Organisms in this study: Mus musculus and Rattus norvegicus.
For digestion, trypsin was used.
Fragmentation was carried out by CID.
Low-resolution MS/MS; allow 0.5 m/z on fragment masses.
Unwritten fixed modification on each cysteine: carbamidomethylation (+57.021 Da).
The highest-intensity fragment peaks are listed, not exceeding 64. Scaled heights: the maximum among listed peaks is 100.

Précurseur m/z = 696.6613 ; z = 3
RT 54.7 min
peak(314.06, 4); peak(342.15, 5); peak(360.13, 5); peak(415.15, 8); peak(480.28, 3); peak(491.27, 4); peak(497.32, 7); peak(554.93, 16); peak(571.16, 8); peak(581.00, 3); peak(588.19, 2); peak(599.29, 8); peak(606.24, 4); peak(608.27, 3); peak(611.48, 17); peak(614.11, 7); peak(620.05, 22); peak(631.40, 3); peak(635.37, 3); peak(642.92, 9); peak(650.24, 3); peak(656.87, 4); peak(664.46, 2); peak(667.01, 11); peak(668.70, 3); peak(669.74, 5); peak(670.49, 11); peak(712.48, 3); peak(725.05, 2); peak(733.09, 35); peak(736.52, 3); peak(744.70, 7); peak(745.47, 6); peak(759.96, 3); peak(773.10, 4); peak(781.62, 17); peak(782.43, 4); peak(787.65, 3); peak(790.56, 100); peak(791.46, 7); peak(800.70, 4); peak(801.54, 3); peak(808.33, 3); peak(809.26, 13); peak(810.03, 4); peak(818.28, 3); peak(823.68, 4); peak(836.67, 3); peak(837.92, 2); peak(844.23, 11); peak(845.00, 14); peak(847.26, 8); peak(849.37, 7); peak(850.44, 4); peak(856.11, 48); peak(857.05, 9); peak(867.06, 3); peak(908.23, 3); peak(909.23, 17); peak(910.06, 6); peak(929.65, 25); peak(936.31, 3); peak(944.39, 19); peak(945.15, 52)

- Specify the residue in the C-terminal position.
  Lysine (K)

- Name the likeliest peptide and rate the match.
  ETFMDNEIDGSHLPNLQK, probability 0.99

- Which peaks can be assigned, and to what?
  497.32	y9++
554.93	y10++
571.16	y15+++
599.29	y5
606.24	b5-H2O
611.48	y11++ or b11-H2O++
620.05	y16+++ or b11++
667.01	y12-H2O++
712.48	y6
733.09	y13++
781.62	y14-H2O++
790.56	y14++
856.11	y15++
929.65	y16++

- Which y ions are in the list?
  y5, y6, y9, y10, y13, y14, y15 and y16.

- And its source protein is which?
  SH3 and multiple ankyrin repeat domains protein 2 (Shank2, Q80Z38, Mus musculus), residues 1432 to 1449 (shared; other genes: 2).

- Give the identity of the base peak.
  The peak at m/z 790.56 is assigned to y14++, which represents the last 14 residues (DNEIDGSHLPNLQK), charge 2+.